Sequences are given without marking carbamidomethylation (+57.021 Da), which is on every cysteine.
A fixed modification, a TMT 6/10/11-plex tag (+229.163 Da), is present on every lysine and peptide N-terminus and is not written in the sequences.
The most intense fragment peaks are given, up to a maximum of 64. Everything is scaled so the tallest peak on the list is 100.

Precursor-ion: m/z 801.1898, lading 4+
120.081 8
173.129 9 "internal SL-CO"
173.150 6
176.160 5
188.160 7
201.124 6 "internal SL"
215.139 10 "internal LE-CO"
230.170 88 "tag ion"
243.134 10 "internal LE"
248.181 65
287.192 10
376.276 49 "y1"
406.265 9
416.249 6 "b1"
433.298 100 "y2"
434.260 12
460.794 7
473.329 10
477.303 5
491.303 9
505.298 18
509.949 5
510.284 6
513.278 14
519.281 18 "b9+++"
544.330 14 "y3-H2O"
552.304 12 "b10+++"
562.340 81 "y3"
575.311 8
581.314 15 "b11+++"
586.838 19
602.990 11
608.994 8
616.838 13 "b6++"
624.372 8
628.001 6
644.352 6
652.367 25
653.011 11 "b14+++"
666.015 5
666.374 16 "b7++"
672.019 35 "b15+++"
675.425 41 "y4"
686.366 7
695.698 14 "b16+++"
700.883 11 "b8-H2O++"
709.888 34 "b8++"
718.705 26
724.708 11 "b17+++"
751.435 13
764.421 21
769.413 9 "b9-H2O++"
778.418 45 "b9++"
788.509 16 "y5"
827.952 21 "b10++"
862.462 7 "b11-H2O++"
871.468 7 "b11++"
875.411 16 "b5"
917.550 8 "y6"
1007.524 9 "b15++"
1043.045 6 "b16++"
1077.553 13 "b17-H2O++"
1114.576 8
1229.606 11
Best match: WNTEDKVSHVSTGGGASLELLEGK (99%)
Modifications: only the fixed ones | Intensity explained: 67% | Bond coverage: 18 of 23 | Observed mass: 3200.730 Da | Residues whose order the peaks leave open: N2-D5, T12-G14

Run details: The biological material was derived from Mus musculus. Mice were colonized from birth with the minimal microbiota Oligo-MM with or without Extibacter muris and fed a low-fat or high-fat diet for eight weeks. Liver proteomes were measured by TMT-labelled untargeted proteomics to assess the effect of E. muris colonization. The sample was digested using trypsin. MS/MS acquired on Q Exactive HF.